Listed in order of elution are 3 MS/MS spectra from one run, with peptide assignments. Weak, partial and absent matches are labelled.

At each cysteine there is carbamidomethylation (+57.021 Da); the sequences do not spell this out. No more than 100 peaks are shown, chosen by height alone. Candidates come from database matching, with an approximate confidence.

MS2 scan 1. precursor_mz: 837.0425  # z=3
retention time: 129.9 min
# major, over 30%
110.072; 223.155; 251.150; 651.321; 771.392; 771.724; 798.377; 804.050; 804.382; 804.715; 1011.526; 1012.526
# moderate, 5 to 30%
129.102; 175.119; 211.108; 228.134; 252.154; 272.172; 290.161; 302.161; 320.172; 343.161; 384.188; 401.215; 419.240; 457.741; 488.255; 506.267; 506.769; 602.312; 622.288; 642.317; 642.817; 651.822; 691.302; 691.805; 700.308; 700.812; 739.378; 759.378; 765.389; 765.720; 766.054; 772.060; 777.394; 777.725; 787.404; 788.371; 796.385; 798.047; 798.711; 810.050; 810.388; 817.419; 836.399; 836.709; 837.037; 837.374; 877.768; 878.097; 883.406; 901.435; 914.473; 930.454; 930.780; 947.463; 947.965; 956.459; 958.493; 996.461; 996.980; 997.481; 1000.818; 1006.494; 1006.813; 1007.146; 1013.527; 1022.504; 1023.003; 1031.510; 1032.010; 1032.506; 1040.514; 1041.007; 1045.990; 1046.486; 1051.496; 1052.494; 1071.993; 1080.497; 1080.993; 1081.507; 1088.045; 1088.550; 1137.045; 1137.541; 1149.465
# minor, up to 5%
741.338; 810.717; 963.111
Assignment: HLS[+79.9663]VSSQNPGRSS[+79.9663]PPPGYVPER isolated at M+1
P(correct): 80%
Alternative assignments: HLS[+79.9663]VSSQNPGRS[+79.9663]SPPPGYVPER isolated at M+1 (15%)
Taxon: Homo sapiens
Fragment annotation under the best match:
immonium H	110.072
y1	175.119
a2	223.155
b2	251.150
b2 iso1	252.154
b3-H3PO4	320.172
y3-NH3	384.188
y3	401.215
b4-H3PO4	419.240
y8^2	457.741
y9^2	506.267
y9^2 iso1	506.769
b11^2	622.288
b13-H3PO4^2	700.308
b13-H3PO4^2 iso1	700.812
y14-H3PO4^2	739.378
y14^2	788.371
p-H3PO4^3	804.050
p-H3PO4^3 iso1	804.382
p-H3PO4^3 iso2	804.715
y7	817.419
p^3	836.709
p^3 iso1	837.037
p^3 iso2	837.374
y8	914.473
y18-H3PO4^2	947.463
y18-H3PO4^2 iso1	947.965
y18^2	996.461
y9	1011.526
y9 iso1	1012.526
y9 iso2	1013.527
y19^2	1045.990
y19^2 iso1	1046.486
y20-H3PO4^2	1080.497
y20-H3PO4^2 iso1	1080.993
y21-H3PO4^2	1137.045
y21-H3PO4^2 iso1	1137.541

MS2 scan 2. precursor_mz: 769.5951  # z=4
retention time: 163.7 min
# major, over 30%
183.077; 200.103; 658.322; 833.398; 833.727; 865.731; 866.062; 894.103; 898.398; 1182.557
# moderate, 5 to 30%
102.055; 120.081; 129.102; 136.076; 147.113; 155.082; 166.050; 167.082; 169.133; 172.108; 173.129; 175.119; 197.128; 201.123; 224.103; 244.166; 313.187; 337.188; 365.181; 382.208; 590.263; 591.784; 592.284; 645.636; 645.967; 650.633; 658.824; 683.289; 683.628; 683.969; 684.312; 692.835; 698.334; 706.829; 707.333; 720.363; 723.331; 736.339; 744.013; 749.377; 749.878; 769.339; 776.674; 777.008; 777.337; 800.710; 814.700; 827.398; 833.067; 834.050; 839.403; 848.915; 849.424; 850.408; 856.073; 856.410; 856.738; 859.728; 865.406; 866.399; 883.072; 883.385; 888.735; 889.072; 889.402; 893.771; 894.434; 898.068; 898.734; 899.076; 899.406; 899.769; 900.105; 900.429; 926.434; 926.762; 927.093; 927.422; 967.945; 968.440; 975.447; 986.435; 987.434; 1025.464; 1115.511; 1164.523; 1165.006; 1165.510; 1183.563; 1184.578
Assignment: AQLS[+79.9663]PGIYDDTS[+79.9663]ARRTPVSYQNTMSR isolated at M+1
P(correct): 40%
Alternative assignments: AQLS[+79.9663]PGIYDDT[+79.9663]SARRTPVSYQNTMSR isolated at M+1 (25%); AQLS[+79.9663]PGIYDDTSARRT[+79.9663]PVSYQNTMSR isolated at M+1 (25%)
Taxon: Homo sapiens
Fragment annotation under the best match:
immonium Y	136.076
a2	172.108
y1	175.119
b2-NH3	183.077
b2	200.103
b3	313.187
b4-H3PO4	382.208
y5-H2O	590.263
y10^2	591.784
y10^2 iso1	592.284
y16^3	645.636
y16^3 iso1	645.967
y12^2	720.363
y6	736.339
p^4	769.339
y19^3	776.674
y19^3 iso1	777.008
y19^3 iso2	777.337
y22^3	865.731
y22^3 iso1	866.062
y22^3 iso2	866.399
y16^2	967.945
y16^2 iso1	968.440
y8	986.435
y8 iso1	987.434
y17^2	1025.464
y19-H3PO4^2	1115.511
y10	1182.557
y10 iso1	1183.563

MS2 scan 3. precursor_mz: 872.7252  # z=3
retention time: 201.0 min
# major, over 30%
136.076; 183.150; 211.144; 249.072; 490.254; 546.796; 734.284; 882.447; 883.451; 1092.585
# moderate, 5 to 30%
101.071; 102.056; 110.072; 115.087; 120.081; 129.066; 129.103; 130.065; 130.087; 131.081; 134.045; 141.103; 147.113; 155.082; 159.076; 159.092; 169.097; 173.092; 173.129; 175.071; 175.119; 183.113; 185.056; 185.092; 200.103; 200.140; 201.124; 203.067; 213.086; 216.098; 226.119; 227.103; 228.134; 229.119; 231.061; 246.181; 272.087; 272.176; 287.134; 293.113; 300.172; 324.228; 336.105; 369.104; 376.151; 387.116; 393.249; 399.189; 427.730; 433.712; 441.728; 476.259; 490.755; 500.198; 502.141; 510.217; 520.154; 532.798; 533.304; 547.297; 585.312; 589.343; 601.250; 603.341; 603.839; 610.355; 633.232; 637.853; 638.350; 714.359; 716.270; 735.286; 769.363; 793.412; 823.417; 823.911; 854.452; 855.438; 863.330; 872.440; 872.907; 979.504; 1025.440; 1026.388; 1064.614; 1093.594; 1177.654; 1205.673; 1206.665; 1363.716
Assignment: IWEREPAPLLSAQYETLS[+79.9663]DSDD isolated at M+1
P(correct): 80%
Alternative assignments: IWEREPAPLLSAQYETLSDS[+79.9663]DD isolated at M+1 (10%); IWEREPAPLLS[+79.9663]AQYETLSDSDD isolated at M+1 (5%); IWEREPAPLLSAQYET[+79.9663]LSDSDD isolated at M+1 (5%)
Taxon: Homo sapiens
Fragment annotation under the best match:
immonium Q	101.071
immonium E	102.056
internal SA-CO	131.081
y1	134.045
immonium Y	136.076
internal PA-CO	141.103
internal SA	159.076
immonium W	159.092
internal PA	169.097
internal LS-CO	173.129
internal DS-CO	175.071
internal LS-H2O	183.113
internal PL-CO	183.150
internal DS-H2O	185.056
internal AQ	200.103
internal LS	201.124
internal DS	203.067
internal PL	211.144
internal EP	227.103
y2-H2O	231.061
y2	249.072
a2	272.176
internal SAQ	287.134
internal YE	293.113
b2	300.172
internal PLL	324.228
y3	336.105
b7^2	441.728
b8^2	490.254
b8^2 iso1	490.755
y5-H3PO4	520.154
b9^2	546.796
b9^2 iso1	547.297
b4	585.312
b10^2	603.341
b10^2 iso1	603.839
internal PLLSAQ	610.355
y6-H3PO4	633.232
b11-H2O^2	637.853
b11-H2O^2 iso1	638.350
b5	714.359
y7-H3PO4	734.284
y7-H3PO4 iso1	735.286
a7	854.452
y8-H3PO4	863.330
b7	882.447
b7 iso1	883.451
b8	979.504
y9-H3PO4	1026.388
b9	1092.585
b9 iso1	1093.594
b10	1205.673

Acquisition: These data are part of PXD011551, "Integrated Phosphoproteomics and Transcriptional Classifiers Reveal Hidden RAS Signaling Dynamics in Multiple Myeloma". Species sampled: Homo sapiens. The sample: health: multiple myeloma; strain: MM.1S; extract: phosphopeptide enrichment (Fe3+-IMAC). Digestion of the proteins employed trypsin. The measurements used Q Exactive Plus as the mass spectrometer and HCD for fragmentation.